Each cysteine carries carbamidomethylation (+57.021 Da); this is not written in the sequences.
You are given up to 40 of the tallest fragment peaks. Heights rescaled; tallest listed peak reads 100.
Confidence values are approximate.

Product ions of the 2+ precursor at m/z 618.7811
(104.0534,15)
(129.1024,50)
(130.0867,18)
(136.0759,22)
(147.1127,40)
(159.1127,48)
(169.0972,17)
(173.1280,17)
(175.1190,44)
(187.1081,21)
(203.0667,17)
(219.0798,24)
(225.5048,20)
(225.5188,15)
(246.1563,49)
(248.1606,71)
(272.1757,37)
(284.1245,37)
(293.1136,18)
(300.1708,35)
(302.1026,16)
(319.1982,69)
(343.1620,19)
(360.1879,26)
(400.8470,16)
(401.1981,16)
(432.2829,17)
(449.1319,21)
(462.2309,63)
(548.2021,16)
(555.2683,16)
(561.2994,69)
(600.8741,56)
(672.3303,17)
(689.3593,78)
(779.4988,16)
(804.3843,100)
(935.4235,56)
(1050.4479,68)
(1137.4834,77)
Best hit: VSDMDQVSEAR, probability 99%
Elemental formula: C48H81N15O21S | Explained intensity: 58%
What each peak is: 104.0534 -> imm M, 159.1127 -> a2, 169.0972 -> b2-H2O, 175.1190 -> y1, 187.1081 -> b2, 203.0667 -> SD internal, 246.1563 -> y2, 284.1245 -> b3-H2O, 343.1620 -> DQV internal, 449.1319 -> SDMD internal, 462.2309 -> y4, 548.2021 -> b5, 561.2994 -> y5, 672.3303 -> y6-NH3, 689.3593 -> y6, 804.3843 -> y7, 935.4235 -> y8, 1050.4479 -> y9, 1137.4834 -> y10

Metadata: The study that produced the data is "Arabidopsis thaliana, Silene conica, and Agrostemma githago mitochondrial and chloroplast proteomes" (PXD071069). Sample details: organism: Arabidopsis thaliana; strain: Col-0; material: purified chloroplasts from rosette leaves; time: about 9 weeks after sowing; medium: potting mix, short day (10 h light); extract: PreOmics iST lysis, S-trap tryptic digest. The protease used was trypsin. Instrument used: Q Exactive HF. Fragmentation used: HCD.